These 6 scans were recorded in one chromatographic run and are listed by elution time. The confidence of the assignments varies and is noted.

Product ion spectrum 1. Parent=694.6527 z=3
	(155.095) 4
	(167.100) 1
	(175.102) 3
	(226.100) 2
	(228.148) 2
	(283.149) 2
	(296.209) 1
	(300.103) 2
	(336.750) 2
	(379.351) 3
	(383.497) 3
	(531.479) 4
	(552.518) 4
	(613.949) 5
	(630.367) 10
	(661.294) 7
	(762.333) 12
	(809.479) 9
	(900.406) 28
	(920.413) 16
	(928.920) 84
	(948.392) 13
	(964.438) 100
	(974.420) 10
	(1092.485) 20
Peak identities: 661.294 -> y6, 762.333 -> y7, 900.406 -> y17++, 920.413 -> y18-NH3++, 928.920 -> y18++, 948.392 -> y9, 964.438 -> y19++
Peptide candidates:
* GPAGP(ox)QGPRGDKGETGEQGDR (15%)
* GPAGPQGP(ox)RGDKGETGEQGDR (15%)

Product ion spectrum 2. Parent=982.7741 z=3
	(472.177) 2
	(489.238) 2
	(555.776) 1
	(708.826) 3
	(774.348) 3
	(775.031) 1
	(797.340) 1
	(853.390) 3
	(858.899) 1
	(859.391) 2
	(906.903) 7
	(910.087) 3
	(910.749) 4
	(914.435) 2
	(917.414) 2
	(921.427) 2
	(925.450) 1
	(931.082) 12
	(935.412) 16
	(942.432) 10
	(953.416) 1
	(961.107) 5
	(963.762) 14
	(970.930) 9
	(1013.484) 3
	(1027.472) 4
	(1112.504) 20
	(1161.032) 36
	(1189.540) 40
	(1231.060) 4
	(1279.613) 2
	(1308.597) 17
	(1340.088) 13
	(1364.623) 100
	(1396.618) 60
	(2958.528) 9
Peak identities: 489.238 -> y5, 708.826 -> y15++, 859.391 -> y9, 906.903 -> y19++, 935.412 -> y20++, 963.762 -> y31+++, 970.930 -> y21++, 1027.472 -> y22++, 1112.504 -> y24++, 1161.032 -> y25++, 1189.540 -> y26++, 1340.088 -> y29++, 1364.623 -> y30-CH4SO++, 1396.618 -> y30++
Peptide candidates:
* GPP(ox)GPM(ox)GPP(ox)GLAGPP(ox)GESGREGAP(ox)GAEGSP(ox)GR (35%)

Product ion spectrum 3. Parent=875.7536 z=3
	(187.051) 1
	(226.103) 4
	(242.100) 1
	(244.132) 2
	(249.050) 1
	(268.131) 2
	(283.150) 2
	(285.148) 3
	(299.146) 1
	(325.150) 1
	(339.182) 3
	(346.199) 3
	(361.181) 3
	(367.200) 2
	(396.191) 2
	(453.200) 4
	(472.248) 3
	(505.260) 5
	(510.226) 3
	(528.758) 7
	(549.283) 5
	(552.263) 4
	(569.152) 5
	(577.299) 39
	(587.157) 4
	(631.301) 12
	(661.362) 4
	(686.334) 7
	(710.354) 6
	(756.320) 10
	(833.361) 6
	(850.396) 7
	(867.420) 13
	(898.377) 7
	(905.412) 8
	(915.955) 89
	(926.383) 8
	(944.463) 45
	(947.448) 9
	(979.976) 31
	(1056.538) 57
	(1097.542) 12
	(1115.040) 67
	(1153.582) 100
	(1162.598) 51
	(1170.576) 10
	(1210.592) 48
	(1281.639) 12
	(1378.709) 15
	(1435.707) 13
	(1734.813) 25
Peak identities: 325.150 -> int(GGPP(ox)), 361.181 -> y3, 472.248 -> y9++, 577.299 -> y11++, 867.420 -> y19++, 915.955 -> y20++, 944.463 -> y21++, 979.976 -> y22++, 1056.538 -> y10, 1153.582 -> y11, 1210.592 -> y12, 1281.639 -> y13, 1378.709 -> y14, 1435.707 -> y15
Peptide candidates:
* GEGGPP(ox)GVAGPPGGSGPAGPP(ox)GP(ox)QGVKGER (35%)

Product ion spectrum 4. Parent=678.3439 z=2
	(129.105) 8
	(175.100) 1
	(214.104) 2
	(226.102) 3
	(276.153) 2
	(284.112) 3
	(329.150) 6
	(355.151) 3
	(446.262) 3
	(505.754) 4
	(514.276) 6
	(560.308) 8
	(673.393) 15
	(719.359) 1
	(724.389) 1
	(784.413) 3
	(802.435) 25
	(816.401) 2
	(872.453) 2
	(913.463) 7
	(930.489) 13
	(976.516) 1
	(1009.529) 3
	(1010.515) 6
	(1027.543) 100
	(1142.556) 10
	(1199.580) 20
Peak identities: 446.262 -> y4, 514.276 -> y9++, 560.308 -> y5, 673.393 -> y6, 784.413 -> y7-H2O, 802.435 -> y7, 913.463 -> y8-NH3, 930.489 -> y8, 1009.529 -> y9-H2O, 1010.515 -> y9-NH3, 1027.543 -> y9, 1142.556 -> y10, 1199.580 -> y11
Peptide candidates:
* (cam)-VGDPQELNGITR (75%)

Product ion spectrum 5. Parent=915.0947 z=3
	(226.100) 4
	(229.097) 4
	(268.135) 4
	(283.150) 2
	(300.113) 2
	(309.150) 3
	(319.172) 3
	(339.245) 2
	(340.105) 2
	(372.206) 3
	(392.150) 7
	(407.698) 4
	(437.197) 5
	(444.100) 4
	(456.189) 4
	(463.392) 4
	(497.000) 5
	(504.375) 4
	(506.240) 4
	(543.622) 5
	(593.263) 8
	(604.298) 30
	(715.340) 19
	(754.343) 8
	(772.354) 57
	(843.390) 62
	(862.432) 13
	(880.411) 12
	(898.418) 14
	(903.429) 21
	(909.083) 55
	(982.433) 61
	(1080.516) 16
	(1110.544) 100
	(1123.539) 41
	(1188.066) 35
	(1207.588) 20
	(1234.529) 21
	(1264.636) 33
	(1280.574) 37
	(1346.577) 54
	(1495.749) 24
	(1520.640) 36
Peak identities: 229.097 -> int(PM), 319.172 -> y3, 456.189 -> int(P(ox)GPMG), 604.298 -> y13++, 715.340 -> y7, 754.343 -> y8-H2O, 772.354 -> y8, 843.390 -> y9, 880.411 -> y19++, 909.083 -> parent-H2O+++, 1110.544 -> y12, 1123.539 -> y24++, 1207.588 -> y13, 1234.529 -> b14-NH3, 1264.636 -> y14
Peptide candidates:
* QGPSGASGERGPP(ox)GPMGPPGLAGPP(ox)GESGR (35%)

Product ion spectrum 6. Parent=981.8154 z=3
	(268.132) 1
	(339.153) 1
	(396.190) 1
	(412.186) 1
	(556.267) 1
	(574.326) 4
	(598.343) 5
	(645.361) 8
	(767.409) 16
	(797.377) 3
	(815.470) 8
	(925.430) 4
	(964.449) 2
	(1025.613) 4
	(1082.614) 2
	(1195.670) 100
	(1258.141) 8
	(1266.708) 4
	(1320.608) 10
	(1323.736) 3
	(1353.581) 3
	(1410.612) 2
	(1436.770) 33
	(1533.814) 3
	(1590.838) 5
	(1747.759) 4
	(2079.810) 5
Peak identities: 574.326 -> y6, 598.343 -> y13++, 645.361 -> y7, 767.409 -> y17++, 815.470 -> y9, 1025.613 -> y11, 1082.614 -> y12, 1195.670 -> y13, 1258.141 -> y28++, 1266.708 -> y14, 1323.736 -> y15, 1353.581 -> b15, 1410.612 -> b16, 1436.770 -> y16, 1533.814 -> y17, 1590.838 -> y18
Peptide candidates:
* GDAGQP(ox)GEKGSPGAQGPP(ox)GAP(ox)GPLGIAGITGAR (20%)
* GDAGQPGEKGSP(ox)GAQGPP(ox)GAP(ox)GPLGIAGITGAR (20%)

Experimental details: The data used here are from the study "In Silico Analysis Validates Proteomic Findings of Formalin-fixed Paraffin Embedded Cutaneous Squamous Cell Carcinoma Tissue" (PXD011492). Species of origin: Homo sapiens. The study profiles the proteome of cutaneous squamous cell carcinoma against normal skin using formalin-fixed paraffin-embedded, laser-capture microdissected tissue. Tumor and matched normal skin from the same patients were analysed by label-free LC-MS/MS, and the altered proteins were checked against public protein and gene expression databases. Sample conditions: material: skin tissue, formalin-fixed paraffin-embedded, laser-capture microdissected; clinical group: cutaneous squamous cell carcinoma tumor. enzyme=trypsin. Instrument | LTQ Orbitrap.